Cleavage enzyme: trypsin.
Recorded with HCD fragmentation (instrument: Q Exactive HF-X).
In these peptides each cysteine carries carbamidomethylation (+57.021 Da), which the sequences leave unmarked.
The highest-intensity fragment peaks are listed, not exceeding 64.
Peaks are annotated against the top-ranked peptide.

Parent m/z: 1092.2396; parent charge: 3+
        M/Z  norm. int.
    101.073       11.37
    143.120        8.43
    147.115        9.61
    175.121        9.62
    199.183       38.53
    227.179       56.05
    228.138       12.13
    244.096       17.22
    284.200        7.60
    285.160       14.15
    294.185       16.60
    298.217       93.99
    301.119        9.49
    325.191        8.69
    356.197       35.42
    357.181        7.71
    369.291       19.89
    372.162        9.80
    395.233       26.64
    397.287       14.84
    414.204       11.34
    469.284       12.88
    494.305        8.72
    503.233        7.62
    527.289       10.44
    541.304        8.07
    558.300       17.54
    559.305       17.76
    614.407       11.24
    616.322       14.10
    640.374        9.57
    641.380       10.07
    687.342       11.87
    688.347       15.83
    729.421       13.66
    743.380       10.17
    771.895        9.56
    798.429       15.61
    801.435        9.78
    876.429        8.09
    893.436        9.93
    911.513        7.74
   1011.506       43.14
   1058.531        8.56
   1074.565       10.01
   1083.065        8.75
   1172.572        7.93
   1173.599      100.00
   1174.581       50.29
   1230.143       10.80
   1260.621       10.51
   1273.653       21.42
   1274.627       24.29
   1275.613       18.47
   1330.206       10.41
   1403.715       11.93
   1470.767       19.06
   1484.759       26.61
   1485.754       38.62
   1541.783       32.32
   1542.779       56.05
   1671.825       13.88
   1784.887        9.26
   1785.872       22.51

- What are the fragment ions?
  101.073: immonium Q; 175.121: y1; 228.138: b2; 325.191: int(IPN); 356.197: b3; 469.284: b4; 503.233: int(NQLM(ox)); 559.305: int(PNIPH); 614.407: y5; 616.322: b5; 688.347: int(PNIPHE); 798.429: b7-18; 911.513: b8-18; 1011.506: y18^2; 1074.565: y9; 1173.599: y21^2; 1230.143: y22^2; 1260.621: y11; 1273.653: y23^2; 1330.206: y24^2; 1403.715: y25^2; 1470.767: y13; 1485.754: b27-17^2; 1541.783: b28-18^2

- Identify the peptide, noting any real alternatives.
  {"LNQLM(ox)LSIPNIPHESTPIGETEDDNIVIR": 0.99}

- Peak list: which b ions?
  b2, b3, b4 and b5.

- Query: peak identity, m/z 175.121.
  The peak at m/z 175.121 belongs to y1, i.e. the last residue (R), charge 1+.

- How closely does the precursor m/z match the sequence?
  theoretical_mz=1092.2256; error=+12.8 ppm.

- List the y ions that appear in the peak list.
  y1, y5, y9, y11, y13, y18, y21, y22, y23, y24 and y25.